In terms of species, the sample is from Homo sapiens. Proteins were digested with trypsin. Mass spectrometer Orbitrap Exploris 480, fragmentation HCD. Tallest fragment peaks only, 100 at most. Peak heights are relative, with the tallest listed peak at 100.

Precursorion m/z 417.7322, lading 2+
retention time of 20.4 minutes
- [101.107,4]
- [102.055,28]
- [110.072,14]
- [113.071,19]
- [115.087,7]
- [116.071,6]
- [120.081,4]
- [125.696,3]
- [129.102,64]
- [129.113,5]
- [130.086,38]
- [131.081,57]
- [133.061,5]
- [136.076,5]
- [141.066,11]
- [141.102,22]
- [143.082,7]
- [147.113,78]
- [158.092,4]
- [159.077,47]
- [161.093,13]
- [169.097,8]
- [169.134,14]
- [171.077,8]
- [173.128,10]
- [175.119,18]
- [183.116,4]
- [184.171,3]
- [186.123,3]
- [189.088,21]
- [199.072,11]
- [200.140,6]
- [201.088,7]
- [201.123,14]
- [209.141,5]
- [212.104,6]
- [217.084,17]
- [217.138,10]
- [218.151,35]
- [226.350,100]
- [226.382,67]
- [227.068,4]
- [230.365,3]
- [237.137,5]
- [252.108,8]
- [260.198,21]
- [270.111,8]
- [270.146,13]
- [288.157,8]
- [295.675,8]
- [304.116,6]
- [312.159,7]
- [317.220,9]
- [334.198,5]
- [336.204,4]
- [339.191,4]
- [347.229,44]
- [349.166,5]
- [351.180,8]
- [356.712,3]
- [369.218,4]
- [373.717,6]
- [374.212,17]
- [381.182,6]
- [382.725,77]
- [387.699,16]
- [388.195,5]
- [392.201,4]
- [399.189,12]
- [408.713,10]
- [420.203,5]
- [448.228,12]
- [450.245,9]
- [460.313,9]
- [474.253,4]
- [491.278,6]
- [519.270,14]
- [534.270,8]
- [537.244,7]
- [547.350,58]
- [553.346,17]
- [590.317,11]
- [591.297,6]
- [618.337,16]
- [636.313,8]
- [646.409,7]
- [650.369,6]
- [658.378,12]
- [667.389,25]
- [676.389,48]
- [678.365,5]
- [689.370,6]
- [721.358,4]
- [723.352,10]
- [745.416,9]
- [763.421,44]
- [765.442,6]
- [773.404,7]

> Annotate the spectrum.
147.113: y1+
260.198: y2+
347.229: y3+
460.313: y4+
547.350: y5+
676.389: y6+
763.421: y7+
159.077: b2+
129.102: y1-H2O+
130.086: y1-NH3+
658.378: y6-H2O+
745.416: y7-H2O+
141.066: b2-H2O+
270.111: b3-H2O+
131.081: a2+
270.146: int. SIS-H2O
288.157: int. SIS
304.116: int. SES
101.107: imm(K)
102.055: imm(E)

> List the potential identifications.
ASESISLK, very high, 99%

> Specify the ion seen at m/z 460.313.
Assignment for m/z 460.313: y4+, i.e. the last 4 residues (ISLK), charge 1+.

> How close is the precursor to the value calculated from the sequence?
We calculate m/z 417.7320, so the error is +0.5 ppm.

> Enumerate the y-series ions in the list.
y1, y2, y3, y4, y5, y6 and y7.

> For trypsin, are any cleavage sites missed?
It has none.